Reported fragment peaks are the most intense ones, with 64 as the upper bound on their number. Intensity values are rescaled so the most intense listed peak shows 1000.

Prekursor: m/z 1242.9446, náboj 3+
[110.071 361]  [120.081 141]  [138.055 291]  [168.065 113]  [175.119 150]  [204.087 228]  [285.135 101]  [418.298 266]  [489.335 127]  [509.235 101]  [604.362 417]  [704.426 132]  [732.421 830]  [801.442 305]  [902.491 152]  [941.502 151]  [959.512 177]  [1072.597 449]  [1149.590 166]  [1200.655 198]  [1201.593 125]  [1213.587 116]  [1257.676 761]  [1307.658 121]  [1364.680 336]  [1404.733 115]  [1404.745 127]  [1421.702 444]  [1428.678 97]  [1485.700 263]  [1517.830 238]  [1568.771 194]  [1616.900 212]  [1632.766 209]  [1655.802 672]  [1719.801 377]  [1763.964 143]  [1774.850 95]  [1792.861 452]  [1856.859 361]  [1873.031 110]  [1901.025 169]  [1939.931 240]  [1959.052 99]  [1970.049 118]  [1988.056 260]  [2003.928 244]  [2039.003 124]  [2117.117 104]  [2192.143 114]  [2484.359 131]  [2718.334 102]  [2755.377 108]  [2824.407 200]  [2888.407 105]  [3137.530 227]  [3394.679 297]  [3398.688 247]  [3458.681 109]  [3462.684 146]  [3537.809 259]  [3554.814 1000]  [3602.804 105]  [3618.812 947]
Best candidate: (tmtpro)-LSDQC(cam)TGLQGFLVFHSFGGGTGSGFTSLLM(ox)ER
Match probability: 90%
Could also be: none close
Molecular formula: C158[13C]7H253N41[15N]2O51S2
Theoretical neutral mass: 3725.8143 Da
Precursor error: -0.6 ppm
Share of listed intensity explained: 38%
Backbone bonds with an ion: 12 of 31
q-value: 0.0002
Protein: Tubulin alpha-4A chain (Tuba4a, Q5XIF6)
Protein positions: 125-156
Organism: Rattus norvegicus
Residues whose order the peaks leave open: S2-T6, G7-Q9, F11-V13, G19-T21, G22-E31
Peak labels: y1 +R at 175.119; y11 at 1213.587; y14 +GGT at 1428.678; y15 +G at 1485.700; y16 +F at 1632.766; y17 +S at 1719.801; y18 +H at 1856.859; y19 +F at 2003.928; y26 at 2718.334; b1 +(tmtpro)-L at 418.298; b9 at 1307.658; b10 +G at 1364.680; y7-64 at 801.442; y11-64 at 1149.590; y15-64 at 1421.702; y16-64 at 1568.771; y17-64 at 1655.802; y18-64 at 1792.861; y19-64 at 1939.931; y20-64 at 2039.003; y23-18(2+) at 1201.593; y27-64 at 2755.377; imm. H at 110.071; imm. F at 120.081

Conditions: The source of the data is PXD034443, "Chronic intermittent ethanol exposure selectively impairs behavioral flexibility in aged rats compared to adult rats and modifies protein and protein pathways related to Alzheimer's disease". Organism: Rattus norvegicus. Sample details: material: hippocampus; time: aged (70 weeks old at start); tmt mix: ethanol gavage and water gavage rats; fraction: 16. The peptides come from proteins digested with trypsin. The mass spectrometer was Q Exactive HF.